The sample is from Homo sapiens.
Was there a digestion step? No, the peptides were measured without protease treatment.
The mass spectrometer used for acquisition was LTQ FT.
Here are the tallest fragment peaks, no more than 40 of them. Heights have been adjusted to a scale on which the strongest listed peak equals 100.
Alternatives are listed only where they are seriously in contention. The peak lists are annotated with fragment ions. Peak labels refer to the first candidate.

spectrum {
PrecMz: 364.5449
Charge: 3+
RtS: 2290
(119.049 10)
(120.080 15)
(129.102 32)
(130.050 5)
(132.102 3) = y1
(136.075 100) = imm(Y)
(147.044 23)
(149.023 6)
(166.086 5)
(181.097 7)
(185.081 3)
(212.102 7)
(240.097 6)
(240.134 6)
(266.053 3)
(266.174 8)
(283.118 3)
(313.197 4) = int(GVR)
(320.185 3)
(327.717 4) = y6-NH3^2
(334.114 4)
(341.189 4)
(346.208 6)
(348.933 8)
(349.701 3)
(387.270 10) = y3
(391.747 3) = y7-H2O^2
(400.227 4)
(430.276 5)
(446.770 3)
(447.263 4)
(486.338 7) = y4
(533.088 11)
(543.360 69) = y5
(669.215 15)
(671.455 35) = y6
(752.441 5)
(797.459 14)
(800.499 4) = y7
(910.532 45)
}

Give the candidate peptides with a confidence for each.
YQEKGVRVL (confidence 0.99)